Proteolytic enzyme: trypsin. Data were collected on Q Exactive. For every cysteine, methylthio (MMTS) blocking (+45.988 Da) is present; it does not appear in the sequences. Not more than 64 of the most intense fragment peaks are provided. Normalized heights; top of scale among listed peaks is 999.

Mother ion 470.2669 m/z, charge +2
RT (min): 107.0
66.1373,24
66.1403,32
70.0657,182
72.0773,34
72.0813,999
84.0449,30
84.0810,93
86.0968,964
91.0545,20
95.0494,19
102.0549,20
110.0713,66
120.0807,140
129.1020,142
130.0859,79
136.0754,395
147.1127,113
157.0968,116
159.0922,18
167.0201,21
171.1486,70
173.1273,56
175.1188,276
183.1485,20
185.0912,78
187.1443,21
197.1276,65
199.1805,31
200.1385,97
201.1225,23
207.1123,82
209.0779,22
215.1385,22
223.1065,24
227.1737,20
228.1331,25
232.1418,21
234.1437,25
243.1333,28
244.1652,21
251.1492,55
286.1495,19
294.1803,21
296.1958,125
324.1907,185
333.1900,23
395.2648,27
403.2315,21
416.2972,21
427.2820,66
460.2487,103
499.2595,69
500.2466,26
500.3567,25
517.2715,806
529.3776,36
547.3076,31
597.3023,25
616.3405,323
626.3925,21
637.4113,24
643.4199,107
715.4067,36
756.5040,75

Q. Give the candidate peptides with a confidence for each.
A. [Gln->pyro-Glu]-QLVVGGLDR (confidence 0.99)

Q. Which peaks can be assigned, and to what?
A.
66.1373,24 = none
66.1403,32 = none
70.0657,182 = none
72.0773,34 = none
72.0813,999 = imm(V)
84.0449,30 = a1
84.0810,93 = none
86.0968,964 = imm(L/I)
91.0545,20 = none
95.0494,19 = none
102.0549,20 = none
110.0713,66 = none
120.0807,140 = none
129.1020,142 = int(VG-CO)
130.0859,79 = none
136.0754,395 = none
147.1127,113 = none
157.0968,116 = int(VG)
159.0922,18 = none
167.0201,21 = none
171.1486,70 = none
173.1273,56 = none
175.1188,276 = y1
183.1485,20 = none
185.0912,78 = none
187.1443,21 = none
197.1276,65 = a2
199.1805,31 = none
200.1385,97 = none
201.1225,23 = none
207.1123,82 = b2-H2O
209.0779,22 = none
215.1385,22 = none
223.1065,24 = none
227.1737,20 = none
228.1331,25 = int(GGL)
232.1418,21 = none
234.1437,25 = none
243.1333,28 = none
244.1652,21 = none
251.1492,55 = none
286.1495,19 = none
294.1803,21 = none
296.1958,125 = a3
324.1907,185 = b3
333.1900,23 = none
395.2648,27 = none
403.2315,21 = y3
416.2972,21 = none
427.2820,66 = none
460.2487,103 = y4
499.2595,69 = y5-H2O
500.2466,26 = y5-NH3
500.3567,25 = none
517.2715,806 = y5
529.3776,36 = none
547.3076,31 = none
597.3023,25 = none
616.3405,323 = y6
626.3925,21 = none
637.4113,24 = none
643.4199,107 = none
715.4067,36 = y7
756.5040,75 = none

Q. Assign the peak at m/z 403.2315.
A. m/z 403.2315 is due to y3, that is, the last 3 residues (LDR), charge 1+.

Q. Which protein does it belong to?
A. Lysine--tRNA ligase, cytoplasmic (KRS1, P15180), residues 309 to 317.